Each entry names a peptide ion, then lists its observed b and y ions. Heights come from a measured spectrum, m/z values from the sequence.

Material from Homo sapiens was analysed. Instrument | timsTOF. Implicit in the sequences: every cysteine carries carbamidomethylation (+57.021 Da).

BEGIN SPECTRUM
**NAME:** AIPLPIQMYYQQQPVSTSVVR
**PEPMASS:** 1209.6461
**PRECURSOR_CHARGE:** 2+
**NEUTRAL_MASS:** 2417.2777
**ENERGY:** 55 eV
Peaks
282.181: 8530 [b3], 395.265: 5293 [b4], 460.288: 2744 [y4], 492.318: 6372 [b5], 561.336: 9019 [y5]
648.367: 4019 [y6], 733.461: 6274 [b7], 844.489: 8433 [y8], 864.501: 10000 [b8], 972.547: 6079 [y9]
1100.606: 2059 [y10], 1190.628: 5098 [b10]
END SPECTRUM

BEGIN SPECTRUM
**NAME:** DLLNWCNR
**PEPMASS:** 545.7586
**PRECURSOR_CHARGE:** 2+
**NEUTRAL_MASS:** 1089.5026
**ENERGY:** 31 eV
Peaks
229.118: 3032 [b2], 342.202: 3228 [b3], 449.193: 3425 [y3], 635.272: 4172 [y4], 749.315: 10000 [y5]
862.399: 7007 [y6]
END SPECTRUM

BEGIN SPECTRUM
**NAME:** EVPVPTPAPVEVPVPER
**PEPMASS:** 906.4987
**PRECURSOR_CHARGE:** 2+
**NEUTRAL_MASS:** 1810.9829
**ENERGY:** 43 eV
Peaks
326.171: 8618 [b3], 401.214: 3618 [y3], 425.239: 7764 [b4], 597.336: 8403 [y5], 696.404: 10000 [y6]
791.430: 5532 [b8], 825.446: 6704 [y7], 987.551: 4043 [b10], 1021.568: 5215 [y9], 1092.605: 5317 [y10]
1189.658: 5425 [y11], 1290.705: 7554 [y12], 1387.758: 2766 [y13]
END SPECTRUM

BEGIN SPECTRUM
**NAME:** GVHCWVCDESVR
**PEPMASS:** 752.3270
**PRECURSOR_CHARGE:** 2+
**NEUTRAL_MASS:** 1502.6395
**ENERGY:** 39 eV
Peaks
294.156: 4939 [b3], 361.219: 3193 [y3], 454.187: 3374 [b4], 490.262: 663 [y4], 605.289: 3855 [y5]
640.266: 5781 [b5], 739.334: 2952 [b6], 765.320: 10000 [y6], 864.388: 4700 [y7], 1014.392: 3433 [b8]
1050.467: 1687 [y8], 1210.498: 4216 [y9]
END SPECTRUM

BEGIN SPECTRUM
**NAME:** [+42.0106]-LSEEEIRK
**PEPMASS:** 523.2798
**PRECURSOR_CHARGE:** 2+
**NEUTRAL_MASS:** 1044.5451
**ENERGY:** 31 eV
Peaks
243.134: 2114 [b2], 303.214: 1342 [y2], 372.177: 4146 [b3], 416.298: 3333 [y3], 501.219: 2847 [b4]
545.341: 10000 [y4], 674.383: 1382 [y5], 803.426: 7275 [y6], 890.458: 4187 [y7], 899.447: 1830 [b7]
END SPECTRUM

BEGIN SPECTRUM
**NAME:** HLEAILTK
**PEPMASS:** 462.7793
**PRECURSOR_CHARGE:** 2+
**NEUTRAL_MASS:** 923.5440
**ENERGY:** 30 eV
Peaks
248.160: 3066 [y2], 251.150: 3213 [b2], 361.245: 1460 [y3], 380.193: 3467 [b3], 451.230: 10000 [b4]
474.329: 3103 [y4], 545.366: 876 [y5], 564.314: 7007 [b5], 674.408: 3833 [y6], 677.398: 2372 [b6]
787.492: 3213 [y7]
END SPECTRUM

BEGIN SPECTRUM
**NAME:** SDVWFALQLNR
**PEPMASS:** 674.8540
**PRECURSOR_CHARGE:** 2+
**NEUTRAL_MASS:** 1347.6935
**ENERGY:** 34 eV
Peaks
302.135: 5225 [b3], 530.305: 8110 [y4], 635.282: 8555 [b5], 643.389: 4666 [y5], 706.320: 10000 [b6]
714.426: 7666 [y6], 861.494: 8223 [y7], 1047.573: 3999 [y8], 1146.642: 3889 [y9]
END SPECTRUM

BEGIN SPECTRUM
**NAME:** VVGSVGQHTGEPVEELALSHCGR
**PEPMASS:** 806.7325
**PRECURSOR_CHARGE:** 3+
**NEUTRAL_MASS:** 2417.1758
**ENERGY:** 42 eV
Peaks
265.119: 5210 [y4 2+], 308.635: 4895 [y5 2+], 343.198: 1947 [b4], 365.177: 4263 [y6 2+], 392.171: 6104 [y3]
400.695: 2791 [y7 2+], 442.266: 2896 [b5], 457.237: 4946 [y8 2+], 521.759: 3474 [y9 2+], 526.262: 5054 [b11 2+]
529.230: 1210 [y4], 574.788: 3738 [b12 2+], 586.280: 3315 [y10 2+], 616.262: 6948 [y5], 627.346: 6577 [b7]
684.340: 8735 [y12 2+], 688.844: 5791 [b14 2+], 729.346: 8369 [y6], 753.365: 2947 [b15 2+], 764.405: 1158 [b8]
777.372: 3948 [y14 2+], 800.383: 7686 [y7], 809.907: 4946 [b16 2+], 827.896: 10000 [y15 2+], 865.453: 4158 [b9]
896.426: 2683 [y16 2+], 913.467: 2316 [y8], 922.474: 3843 [b10], 960.455: 3000 [y17 2+], 988.966: 3894 [y18 2+]
1038.500: 947 [y19 2+], 1042.510: 3525 [y9], 1051.517: 2421 [b11], 1082.016: 1368 [y20 2+], 1110.527: 5737 [y21 2+]
1160.061: 1473 [y22 2+], 1171.552: 3210 [y10], 1367.674: 2947 [y12]
END SPECTRUM